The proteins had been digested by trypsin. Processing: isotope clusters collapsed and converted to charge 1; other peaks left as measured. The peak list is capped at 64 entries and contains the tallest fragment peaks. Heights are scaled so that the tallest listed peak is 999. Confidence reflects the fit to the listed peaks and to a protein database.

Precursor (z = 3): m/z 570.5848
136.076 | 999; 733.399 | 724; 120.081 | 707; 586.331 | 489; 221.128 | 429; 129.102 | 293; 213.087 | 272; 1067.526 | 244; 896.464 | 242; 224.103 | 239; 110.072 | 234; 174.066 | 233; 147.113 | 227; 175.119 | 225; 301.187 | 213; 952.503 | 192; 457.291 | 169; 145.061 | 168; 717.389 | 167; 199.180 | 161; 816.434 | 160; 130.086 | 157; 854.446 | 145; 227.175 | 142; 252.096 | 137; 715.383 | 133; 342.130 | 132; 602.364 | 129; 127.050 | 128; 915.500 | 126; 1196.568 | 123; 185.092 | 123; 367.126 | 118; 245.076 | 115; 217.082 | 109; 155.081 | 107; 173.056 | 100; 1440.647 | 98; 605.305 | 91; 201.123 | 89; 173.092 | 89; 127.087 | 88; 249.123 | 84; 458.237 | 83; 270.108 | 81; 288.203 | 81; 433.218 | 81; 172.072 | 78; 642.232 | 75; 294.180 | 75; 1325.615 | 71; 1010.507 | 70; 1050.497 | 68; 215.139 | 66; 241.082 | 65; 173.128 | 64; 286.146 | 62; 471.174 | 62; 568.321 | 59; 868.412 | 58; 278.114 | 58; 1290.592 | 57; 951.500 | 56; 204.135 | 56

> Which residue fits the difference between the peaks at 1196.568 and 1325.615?
Peak-to-peak difference 129.047; matches glutamate (E), residue mass 129.043.

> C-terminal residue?
That is lysine (K).

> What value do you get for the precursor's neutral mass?
1708.733 Da, the result of (m/z minus 1.00728) times 3.

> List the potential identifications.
{"DGPDEEGNYFERPGK": "99%"}

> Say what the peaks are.
imm. F (120.08), internal GP-CO (127.09), y1-H2O (129.10), y1-NH3 (130.09), imm. Y (136.08), a2 (145.06), y1 (147.11), internal GP (155.08), internal GN (172.07), b2 (173.06), internal PD-CO (185.09), y2 (204.14), internal PD (213.09), internal DE-CO (217.08), internal DE (245.08), b3-H2O (252.10), b3 (270.11), internal NY (278.11), y3 (301.19), internal PDE (342.13), b4-H2O (367.13), internal FER (433.22), y4 (457.29), internal PDEE (471.17), y5-H2O (568.32), y5 (586.33), internal PDEEGN (642.23), y6-H2O (715.38), y6 (733.40), y7 (896.46), y8 (1010.51), y9-NH3 (1050.50), y9 (1067.53), y10 (1196.57), y11 (1325.62), y12 (1440.65)

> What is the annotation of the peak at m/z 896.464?
The signal at m/z 896.464 corresponds to y7, namely the last 7 residues (YFERPGK), charge 1+.

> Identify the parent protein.
Cytochrome c1, heme protein, mitochondrial (LOC126910667, A0A2H1WKT8, Spodoptera frugiperda), residues 154 to 168.

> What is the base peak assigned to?
That peak, m/z 136.076, is imm. Y: the immonium ion of tyrosine.

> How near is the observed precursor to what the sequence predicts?
-0.2 ppm, based on a calculated m/z of 570.5849.